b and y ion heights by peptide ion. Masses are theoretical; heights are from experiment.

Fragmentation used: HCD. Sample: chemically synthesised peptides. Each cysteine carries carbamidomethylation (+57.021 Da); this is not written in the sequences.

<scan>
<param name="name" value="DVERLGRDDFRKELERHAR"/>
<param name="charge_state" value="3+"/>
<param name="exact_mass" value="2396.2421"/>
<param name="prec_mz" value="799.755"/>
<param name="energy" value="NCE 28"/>
<MZ>175.12 383.21 528.76 539.32 671.38 680.34 728.89 786.41 941.48 1056.51</MZ>
<i>19 4 5 6 100 6 88 24 34 18</i>
<label>"y1" "y3" "b9(2+)" "y4" "y10(2+)" "b11(2+)" "y11(2+)" "y12(2+)" "b8" "b9"</label>
</scan>

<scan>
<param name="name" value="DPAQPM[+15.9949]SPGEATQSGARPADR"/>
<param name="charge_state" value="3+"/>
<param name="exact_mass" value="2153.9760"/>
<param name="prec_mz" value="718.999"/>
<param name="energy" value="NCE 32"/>
<MZ>175.12 181.10 213.09 284.12 412.18 458.24 529.77 565.29 629.81 658.32 706.85 750.36 823.88 872.41 936.44 971.96</MZ>
<i>15 1 17 29 22 4 1 4 2 3 30 22 5 100 3 4</i>
<label>"y1" "y3(2+)" "b2" "b3" "b4" "y4" "y10(2+)" "y11(2+)" "y12(2+)" "y13(2+)" "y14(2+)" "y15(2+)" "y16(2+)" "y17(2+)" "y18(2+)" "y19(2+)"</label>
</scan>

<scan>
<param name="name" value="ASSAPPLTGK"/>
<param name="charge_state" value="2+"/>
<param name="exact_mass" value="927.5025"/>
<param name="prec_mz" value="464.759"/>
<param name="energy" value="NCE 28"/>
<MZ>147.11 159.08 204.13 246.11 305.18 306.69 317.15 342.21 418.27 429.24 515.32 612.37 624.34 683.41 770.44 857.47</MZ>
<i>5 16 2 4 3 40 2 3 1 1 15 100 1 13 27 3</i>
<label>"y1" "b2" "y2" "b3" "y3" "y6(2+)" "b4" "y7(2+)" "y4" "y9(2+)" "y5" "y6" "b7" "y7" "y8" "y9"</label>
</scan>

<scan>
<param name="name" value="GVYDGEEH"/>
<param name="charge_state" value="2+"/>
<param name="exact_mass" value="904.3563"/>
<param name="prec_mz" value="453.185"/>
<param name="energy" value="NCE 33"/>
<MZ>156.08 157.10 285.12 375.14 471.18 586.21 749.27</MZ>
<i>100 14 25 5 31 39 33</i>
<label>"y1" "b2" "y2" "y6(2+)" "y4" "y5" "y6"</label>
</scan>

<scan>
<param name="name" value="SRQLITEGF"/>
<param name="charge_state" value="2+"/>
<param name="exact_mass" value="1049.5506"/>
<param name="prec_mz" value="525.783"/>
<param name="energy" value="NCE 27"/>
<MZ>166.09 223.11 243.15 244.14 299.69 350.21 352.15 372.20 414.73 443.24 453.20 485.28 566.28 598.37 679.37 699.41 807.42 828.46 885.48</MZ>
<i>68 80 1 3 1 6 10 3 3 7 22 21 4 100 1 43 1 93 56</i>
<label>"y1" "y2" "b4(2+)" "b2" "b5(2+)" "b6(2+)" "y3" "b3" "b7(2+)" "b8(2+)" "y4" "b4" "y5" "b5" "y6" "b6" "y7" "b7" "b8"</label>
</scan>

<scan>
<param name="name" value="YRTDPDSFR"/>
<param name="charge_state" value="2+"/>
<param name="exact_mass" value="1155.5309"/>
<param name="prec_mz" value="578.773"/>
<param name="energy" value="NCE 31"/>
<MZ>175.12 311.15 320.17 322.19 374.67 409.22 418.18 419.19 421.22 497.24 524.25 536.25 621.30 633.30 736.33 748.33 835.36 837.37 982.43</MZ>
<i>15 1 5 2 1 53 1 1 2 2 1 97 100 1 4 35 8 13 5</i>
<label>"y1" "y5(2+)" "b2" "y2" "b6(2+)" "y3" "b7(2+)" "y7(2+)" "b3" "y8(2+)" "y4" "b4" "y5" "b5" "y6" "b6" "b7" "y7" "b8"</label>
</scan>